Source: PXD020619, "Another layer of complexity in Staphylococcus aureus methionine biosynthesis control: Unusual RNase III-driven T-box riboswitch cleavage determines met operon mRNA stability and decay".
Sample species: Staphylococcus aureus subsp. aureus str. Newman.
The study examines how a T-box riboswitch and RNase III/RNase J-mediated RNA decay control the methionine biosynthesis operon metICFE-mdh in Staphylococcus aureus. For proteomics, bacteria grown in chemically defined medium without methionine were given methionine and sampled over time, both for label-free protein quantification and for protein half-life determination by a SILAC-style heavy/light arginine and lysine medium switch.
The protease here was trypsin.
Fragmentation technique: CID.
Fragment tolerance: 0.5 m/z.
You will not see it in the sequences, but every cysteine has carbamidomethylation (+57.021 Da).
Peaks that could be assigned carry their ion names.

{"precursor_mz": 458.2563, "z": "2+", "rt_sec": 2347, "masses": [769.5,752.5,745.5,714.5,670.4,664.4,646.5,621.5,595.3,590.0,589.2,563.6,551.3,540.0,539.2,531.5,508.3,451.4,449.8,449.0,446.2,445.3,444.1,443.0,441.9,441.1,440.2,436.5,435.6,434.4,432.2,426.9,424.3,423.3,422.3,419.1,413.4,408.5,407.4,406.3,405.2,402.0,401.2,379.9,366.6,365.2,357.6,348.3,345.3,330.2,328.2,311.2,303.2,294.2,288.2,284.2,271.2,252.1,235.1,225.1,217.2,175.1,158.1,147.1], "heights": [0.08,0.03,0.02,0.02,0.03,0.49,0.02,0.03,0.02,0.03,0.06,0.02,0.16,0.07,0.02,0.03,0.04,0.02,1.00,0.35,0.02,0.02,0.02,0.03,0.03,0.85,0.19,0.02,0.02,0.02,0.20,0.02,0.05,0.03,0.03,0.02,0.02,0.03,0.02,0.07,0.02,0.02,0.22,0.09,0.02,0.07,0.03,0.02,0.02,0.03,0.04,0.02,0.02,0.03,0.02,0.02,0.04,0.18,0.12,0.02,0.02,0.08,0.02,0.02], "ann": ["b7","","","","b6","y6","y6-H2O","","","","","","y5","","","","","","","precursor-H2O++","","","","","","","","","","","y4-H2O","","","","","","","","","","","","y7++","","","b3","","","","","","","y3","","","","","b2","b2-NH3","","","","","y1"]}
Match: NHLTFGVK
Conf.: 0.99
Precursor error: +0.7 ppm
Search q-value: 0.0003
Protein match: nitric oxide dioxygenase (NWMN_0175, A0A0H3K6G1)
Organism: Staphylococcus aureus
Neutral mass: 914.498 Da